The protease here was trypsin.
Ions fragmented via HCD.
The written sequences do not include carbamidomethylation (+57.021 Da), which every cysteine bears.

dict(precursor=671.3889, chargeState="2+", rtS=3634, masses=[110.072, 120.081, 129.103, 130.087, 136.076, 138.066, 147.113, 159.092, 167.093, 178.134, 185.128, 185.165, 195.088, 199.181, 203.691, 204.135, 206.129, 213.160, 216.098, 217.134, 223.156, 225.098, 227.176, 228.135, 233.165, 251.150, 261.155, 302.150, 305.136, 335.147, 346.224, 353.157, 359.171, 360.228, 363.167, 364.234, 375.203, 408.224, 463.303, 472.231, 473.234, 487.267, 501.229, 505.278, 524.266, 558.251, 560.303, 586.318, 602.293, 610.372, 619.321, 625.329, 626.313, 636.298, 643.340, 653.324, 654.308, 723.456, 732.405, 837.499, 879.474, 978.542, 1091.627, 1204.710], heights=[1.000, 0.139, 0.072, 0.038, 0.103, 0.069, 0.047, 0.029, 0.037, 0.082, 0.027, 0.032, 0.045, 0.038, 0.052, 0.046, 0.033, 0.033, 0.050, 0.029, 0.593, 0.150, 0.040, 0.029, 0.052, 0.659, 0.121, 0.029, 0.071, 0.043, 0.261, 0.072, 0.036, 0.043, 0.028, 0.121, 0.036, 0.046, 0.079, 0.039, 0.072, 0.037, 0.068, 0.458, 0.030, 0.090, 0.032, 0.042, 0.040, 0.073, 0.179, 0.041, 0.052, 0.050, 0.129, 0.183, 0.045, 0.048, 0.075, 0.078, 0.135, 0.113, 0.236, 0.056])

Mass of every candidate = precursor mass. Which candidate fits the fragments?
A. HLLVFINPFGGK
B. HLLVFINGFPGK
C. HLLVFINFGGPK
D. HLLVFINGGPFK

The answer is HLLVFINPFGGK, option A.

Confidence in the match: very high, 99%
Labelled peaks:
imm(H) 110.072
imm(F) 120.081
y1-H2O 129.103
y1-NH3 130.087
y1 147.113
internal LV-CO 185.165
internal LL-CO 199.181
y2 204.135
internal LV 213.160
a2 223.156
internal LL 227.176
internal IN 228.135
b2 251.150
y3 261.155
internal PFG 302.150
b3-H2O 346.224
internal NPF 359.171
internal LVF 360.228
b3 364.234
internal FIN 375.203
y4 408.224
b4 463.303
y5 505.278
y6-NH3 602.293
b5 610.372
y6 619.321
b6 723.456
y7 732.405
b7 837.499
y8 879.474
y9 978.542
y10 1091.627
y11 1204.710